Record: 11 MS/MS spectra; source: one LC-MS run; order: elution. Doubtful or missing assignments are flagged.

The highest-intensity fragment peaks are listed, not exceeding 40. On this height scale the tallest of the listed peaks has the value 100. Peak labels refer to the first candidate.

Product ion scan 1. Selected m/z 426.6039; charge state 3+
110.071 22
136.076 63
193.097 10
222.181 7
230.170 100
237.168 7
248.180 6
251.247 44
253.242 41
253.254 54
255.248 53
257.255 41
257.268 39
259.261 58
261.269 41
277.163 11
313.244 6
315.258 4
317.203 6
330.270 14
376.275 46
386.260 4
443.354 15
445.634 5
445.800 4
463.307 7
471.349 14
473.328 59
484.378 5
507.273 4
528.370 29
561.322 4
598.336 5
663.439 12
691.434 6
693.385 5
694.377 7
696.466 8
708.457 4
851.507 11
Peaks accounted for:
136.076  Imm-Y
230.170  tag ion
237.168  y2++
330.270  a1+
376.275  y1+
443.354  a2+
471.349  b2+
473.328  y2+
528.370  b3+
663.439  a4+
691.434  b4+
Proposed peptide: K[TMT6plex]IGYNPK[TMT6plex] (likely)

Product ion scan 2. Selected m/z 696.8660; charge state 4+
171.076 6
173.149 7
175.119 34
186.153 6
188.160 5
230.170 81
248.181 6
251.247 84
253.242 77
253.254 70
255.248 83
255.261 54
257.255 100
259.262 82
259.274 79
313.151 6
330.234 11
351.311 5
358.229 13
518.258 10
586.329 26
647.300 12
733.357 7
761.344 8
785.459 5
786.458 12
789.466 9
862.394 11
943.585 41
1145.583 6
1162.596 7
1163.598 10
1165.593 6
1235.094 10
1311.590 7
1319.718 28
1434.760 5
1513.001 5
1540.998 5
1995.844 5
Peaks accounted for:
175.119  y1+
230.170  tag ion
330.234  a1+
358.229  b1+
518.258  b2+
586.329  y5+
647.300  b3+
733.357  b8++
761.344  b4+
862.394  b5+
943.585  y6+
1319.718  y9+
1434.760  y10+
Proposed peptide: [TMT6plex]-QC[Carbamidomethyl]ENTMK[TMT6plex]N[Deamidated]NFDK[TMT6plex]PNTVR (very likely)

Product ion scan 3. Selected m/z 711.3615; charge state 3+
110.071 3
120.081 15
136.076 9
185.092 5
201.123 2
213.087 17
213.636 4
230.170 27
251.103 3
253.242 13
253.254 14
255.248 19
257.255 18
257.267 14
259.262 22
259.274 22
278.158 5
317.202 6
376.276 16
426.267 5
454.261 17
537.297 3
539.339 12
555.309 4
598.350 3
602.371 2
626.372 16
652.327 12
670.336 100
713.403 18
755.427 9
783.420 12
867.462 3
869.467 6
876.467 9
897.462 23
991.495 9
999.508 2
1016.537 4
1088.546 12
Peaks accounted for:
110.071  Imm-H
120.081  Imm-F
136.076  Imm-Y
185.092  int PD-CO
213.087  int PD
230.170  tag ion
251.103  int YS
278.158  b3++
317.202  b1+
376.276  y1+
426.267  a2+
454.261  b2+
537.297  b3-H2O+
539.339  y2+
555.309  b3+
626.372  y3+
652.327  b4-H2O+
670.336  b4+
713.403  y4+
755.427  a5+
783.420  b5+
869.467  a6+
876.467  y5+
897.462  b6+
991.495  y6+
1088.546  y7+
Proposed peptide: [TMT6plex]-SHTDINFPDYSSYK[TMT6plex] (near certain)

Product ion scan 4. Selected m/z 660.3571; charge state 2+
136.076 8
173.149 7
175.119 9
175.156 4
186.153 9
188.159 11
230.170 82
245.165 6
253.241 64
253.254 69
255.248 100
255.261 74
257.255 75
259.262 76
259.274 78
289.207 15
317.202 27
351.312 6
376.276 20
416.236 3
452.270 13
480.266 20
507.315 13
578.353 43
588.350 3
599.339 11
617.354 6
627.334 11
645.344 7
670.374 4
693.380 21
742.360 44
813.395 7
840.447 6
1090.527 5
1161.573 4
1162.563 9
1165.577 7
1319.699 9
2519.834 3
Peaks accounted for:
136.076  Imm-Y
230.170  tag ion
289.207  a1+
317.202  b1+
376.276  y1+
452.270  a2+
480.266  b2+
507.315  y2+
578.353  y3+
599.339  a3+
627.334  b3+
693.380  y4+
742.360  b4+
813.395  b5+
840.447  y5+
1319.699  precursor+
Proposed peptide: [TMT6plex]-SYFN[Deamidated]AMK[TMT6plex] (near certain)

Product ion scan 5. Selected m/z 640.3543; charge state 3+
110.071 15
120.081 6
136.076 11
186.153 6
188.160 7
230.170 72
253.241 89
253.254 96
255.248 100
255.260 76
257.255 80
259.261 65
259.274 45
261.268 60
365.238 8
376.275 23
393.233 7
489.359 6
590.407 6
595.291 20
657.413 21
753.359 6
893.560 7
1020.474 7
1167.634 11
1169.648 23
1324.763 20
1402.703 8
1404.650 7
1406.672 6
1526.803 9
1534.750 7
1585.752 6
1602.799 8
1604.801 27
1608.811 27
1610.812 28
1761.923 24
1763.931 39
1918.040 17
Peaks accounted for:
110.071  Imm-H
136.076  Imm-Y
230.170  tag ion
376.275  y1+
657.413  b5+
1918.040  precursor+
Proposed peptide: [TMT6plex]-IGSIGHIYPEDMK[TMT6plex] selected as M+1 (long shot); alternatively [TMT6plex]-LDQSLERDLDEK[TMT6plex] (long shot)

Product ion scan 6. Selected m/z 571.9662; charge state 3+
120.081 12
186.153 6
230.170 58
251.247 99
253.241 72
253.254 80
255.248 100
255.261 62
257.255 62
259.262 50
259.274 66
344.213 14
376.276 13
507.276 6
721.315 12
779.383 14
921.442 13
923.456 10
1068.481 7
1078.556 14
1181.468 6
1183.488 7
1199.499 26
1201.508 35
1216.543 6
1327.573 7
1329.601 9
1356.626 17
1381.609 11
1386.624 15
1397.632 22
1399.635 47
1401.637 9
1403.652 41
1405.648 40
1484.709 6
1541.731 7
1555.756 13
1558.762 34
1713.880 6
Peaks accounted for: none
Proposed peptide: unknown

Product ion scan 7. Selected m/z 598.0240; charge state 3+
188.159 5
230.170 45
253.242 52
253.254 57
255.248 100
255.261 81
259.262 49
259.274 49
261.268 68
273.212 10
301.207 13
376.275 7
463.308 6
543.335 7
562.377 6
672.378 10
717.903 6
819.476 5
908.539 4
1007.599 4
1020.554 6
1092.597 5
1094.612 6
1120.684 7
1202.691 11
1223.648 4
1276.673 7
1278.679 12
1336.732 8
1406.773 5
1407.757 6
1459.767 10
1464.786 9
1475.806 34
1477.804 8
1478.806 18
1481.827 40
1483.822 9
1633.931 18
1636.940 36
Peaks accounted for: none
Proposed peptide: unassigned

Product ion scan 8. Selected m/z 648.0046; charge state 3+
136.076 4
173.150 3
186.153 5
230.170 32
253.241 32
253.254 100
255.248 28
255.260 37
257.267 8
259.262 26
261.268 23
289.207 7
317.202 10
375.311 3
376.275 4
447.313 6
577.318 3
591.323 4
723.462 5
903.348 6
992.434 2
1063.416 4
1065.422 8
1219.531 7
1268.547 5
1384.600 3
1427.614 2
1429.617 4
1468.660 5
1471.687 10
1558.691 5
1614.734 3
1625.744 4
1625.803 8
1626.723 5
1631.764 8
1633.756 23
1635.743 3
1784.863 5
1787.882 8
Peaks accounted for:
136.076  Imm-Y
230.170  tag ion
289.207  a1+
317.202  b1+
376.275  y1+
447.313  y2+
577.318  b3+
723.462  y4+
1625.803  y11+
Proposed peptide: [TMT6plex]-SPYQEFTDYLAK[TMT6plex] with a sodium ion in place of a proton (+21.982 Da); the site is not settled (toss-up)

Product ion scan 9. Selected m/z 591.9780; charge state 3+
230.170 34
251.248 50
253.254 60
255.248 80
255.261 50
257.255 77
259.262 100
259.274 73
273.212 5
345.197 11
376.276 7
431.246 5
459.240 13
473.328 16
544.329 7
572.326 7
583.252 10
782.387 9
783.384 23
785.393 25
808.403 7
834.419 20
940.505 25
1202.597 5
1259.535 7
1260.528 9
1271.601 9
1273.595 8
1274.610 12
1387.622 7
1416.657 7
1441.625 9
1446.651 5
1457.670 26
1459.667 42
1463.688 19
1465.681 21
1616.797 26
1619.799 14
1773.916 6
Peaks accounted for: none
Proposed peptide: no confident match

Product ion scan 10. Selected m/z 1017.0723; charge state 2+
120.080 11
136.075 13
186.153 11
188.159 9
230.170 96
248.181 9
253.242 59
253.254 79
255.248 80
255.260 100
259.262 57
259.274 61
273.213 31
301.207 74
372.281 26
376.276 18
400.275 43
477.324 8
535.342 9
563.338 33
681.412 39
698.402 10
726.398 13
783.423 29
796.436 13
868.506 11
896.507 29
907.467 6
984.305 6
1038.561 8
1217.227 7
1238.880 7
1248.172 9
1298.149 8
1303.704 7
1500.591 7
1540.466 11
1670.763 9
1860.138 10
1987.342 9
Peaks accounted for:
120.080  Imm-F
136.075  Imm-Y
230.170  tag ion
273.213  a1+
301.207  b1+
372.281  a2+
376.276  y1+
400.275  b2+
477.324  y2+
535.342  a3+
563.338  b3+
681.412  y4+
698.402  a4+
726.398  b4+
783.423  b5+
796.436  y5+
868.506  a6+
896.507  b6+
907.467  y6-H2O+
1038.561  y7+
Proposed peptide: [TMT6plex]-AVYYGLVLEN[Deamidated]GFTK[TMT6plex] (very likely)

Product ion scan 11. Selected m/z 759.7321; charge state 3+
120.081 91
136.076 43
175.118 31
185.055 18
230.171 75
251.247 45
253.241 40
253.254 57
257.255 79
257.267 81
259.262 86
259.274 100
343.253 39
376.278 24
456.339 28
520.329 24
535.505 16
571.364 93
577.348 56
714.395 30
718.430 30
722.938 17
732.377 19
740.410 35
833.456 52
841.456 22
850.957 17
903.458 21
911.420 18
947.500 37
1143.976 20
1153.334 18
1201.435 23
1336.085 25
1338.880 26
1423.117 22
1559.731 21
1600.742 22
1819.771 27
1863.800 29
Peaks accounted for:
120.081  Imm-F
136.076  Imm-Y
230.171  tag ion
343.253  b1+
376.278  y1+
456.339  b2+
520.329  y3+
571.364  b3+
577.348  y4+
718.430  b4+
740.410  y5+
833.456  b5+
841.456  y6+
911.420  y14++
947.500  b6+
1559.731  y12+
Proposed peptide: [TMT6plex]-LIDFN[Deamidated]NQFDVTYGGSK[TMT6plex] (near certain)

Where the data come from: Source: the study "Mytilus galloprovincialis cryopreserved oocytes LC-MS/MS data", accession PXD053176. The sample was taken from Mytilus galloprovincialis. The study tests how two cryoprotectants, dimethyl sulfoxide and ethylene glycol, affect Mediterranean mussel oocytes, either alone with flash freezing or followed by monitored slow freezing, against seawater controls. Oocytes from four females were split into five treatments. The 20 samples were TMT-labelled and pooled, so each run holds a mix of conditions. Proteins were proteolysed with trypsin. Run on LTQ Orbitrap Elite.